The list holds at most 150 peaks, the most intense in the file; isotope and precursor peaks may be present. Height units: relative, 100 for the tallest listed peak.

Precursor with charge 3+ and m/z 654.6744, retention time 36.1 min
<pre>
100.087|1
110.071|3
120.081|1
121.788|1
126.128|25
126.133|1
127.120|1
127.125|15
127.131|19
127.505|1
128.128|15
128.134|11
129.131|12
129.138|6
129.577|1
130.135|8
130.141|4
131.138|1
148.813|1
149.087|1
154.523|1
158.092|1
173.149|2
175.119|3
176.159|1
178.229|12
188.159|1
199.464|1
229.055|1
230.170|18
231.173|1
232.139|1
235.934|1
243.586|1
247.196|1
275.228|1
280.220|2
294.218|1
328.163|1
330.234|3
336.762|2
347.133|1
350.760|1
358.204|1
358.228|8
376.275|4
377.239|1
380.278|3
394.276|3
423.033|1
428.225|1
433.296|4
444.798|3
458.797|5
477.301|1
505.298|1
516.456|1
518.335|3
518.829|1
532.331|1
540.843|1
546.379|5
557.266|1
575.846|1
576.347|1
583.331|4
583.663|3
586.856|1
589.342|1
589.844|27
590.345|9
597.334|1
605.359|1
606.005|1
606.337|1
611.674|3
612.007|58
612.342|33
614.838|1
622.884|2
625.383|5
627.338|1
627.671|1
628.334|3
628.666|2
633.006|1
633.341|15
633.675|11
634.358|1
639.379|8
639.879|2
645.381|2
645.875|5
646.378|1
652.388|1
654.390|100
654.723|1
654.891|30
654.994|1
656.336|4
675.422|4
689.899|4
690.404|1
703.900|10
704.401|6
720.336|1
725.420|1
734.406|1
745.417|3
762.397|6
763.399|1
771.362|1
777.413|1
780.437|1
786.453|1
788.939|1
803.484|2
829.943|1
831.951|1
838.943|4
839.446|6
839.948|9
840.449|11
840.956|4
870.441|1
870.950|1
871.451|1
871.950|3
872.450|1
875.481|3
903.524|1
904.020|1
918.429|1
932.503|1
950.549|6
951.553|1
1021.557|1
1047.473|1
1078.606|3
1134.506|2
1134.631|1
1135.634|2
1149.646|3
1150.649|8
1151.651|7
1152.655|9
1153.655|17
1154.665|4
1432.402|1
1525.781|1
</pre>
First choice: [TMT6plex]-K[TMT6plex]LSEFDVEM[Oxidation]SM[Oxidation]R
Estimated confidence: 99%
Molecular formula: C78[13C]8H142N18[15N]2O27S2; Precursor mass error: +0.5 ppm; Matched intensity: 33%; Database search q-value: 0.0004; Protein match: Thimet oligopeptidase (Thop1, P24155); Measured neutral mass: 1961.001 Da; Order not shown by the fragments: S10-M11
What each peak is:
175.119 → y1
294.218 → b1(2+)
350.760 → b2(2+)
394.276 → b3(2+)
458.797 → b4(2+)
532.331 → b5(2+)
589.844 → b6(2+)
639.379 → b7(2+)
703.900 → b8(2+)
777.413 → b9(2+)
158.092 → y1-NH3
720.336 → y6-CH4SO
633.341 → precursor-CH4SO(3+)
120.081 → immonium F
230.170 → cleaved tag
126.128 → reporter
126.133 → reporter
127.120 → reporter
127.125 → reporter
127.131 → reporter
128.128 → reporter
128.134 → reporter
129.131 → reporter
129.138 → reporter
130.135 → reporter
130.141 → reporter
131.138 → reporter
231.173 → cleaved tag 13C
590.345 → b6(2+) 13C
633.675 → precursor-CH4SO(3+) 13C
639.879 → b7(2+) 13C
704.401 → b8(2+) 13C
Likely co-fragmented peptide: [TMT6plex]-QFQELGK[TMT6plex] (2+), giving y1 376.275, y2 433.296, b2 505.298, y3 546.379, y4 675.422, b4 762.397, y5 803.484, b5 875.481, b6 932.503, y6 950.549

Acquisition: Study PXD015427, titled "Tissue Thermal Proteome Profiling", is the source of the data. Source species: Rattus norvegicus. Heated tissue or blood lysates processed with modified SP3, trypsin digestion, TMT10 labelling; shotgun LC-MS/MS on Q Exactive and Orbitrap Fusion Lumos. Protease for the digest: trypsin. Ions fragmented via HCD.